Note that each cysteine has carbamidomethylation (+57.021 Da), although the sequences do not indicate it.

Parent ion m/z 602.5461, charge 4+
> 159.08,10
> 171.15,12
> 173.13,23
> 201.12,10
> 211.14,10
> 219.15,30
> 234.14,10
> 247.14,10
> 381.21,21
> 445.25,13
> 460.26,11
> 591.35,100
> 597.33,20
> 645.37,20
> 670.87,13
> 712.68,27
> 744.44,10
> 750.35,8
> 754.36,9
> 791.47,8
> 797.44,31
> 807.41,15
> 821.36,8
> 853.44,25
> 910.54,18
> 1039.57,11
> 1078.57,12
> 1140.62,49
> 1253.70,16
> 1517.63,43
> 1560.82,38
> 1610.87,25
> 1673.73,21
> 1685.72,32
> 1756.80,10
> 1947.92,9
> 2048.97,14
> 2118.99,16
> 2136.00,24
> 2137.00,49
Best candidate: ASISTENFRPNFDVSIPLFSK and a calcium ion in place of two protons (+37.947 Da), position not fixed by the fragments (40%)
Ion assignments:
591.35 → y5
2137.00 → y18 iso1
1517.63 → b13
1685.72 → b15-18
712.68 → y18(3+)
2136.00 → y18
381.21 → y3
2118.99 → y18-17
2048.97 → y17
234.14 → y2
159.08 → b2
1947.92 → y16
791.47 → y7

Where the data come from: Species sampled: Homo sapiens. Sample details: material: kidney glomeruli (laser-microdissected, FFPE biopsy); clinical group: membranous nephropathy. The digestion used trypsin. Data acquired on Q Exactive.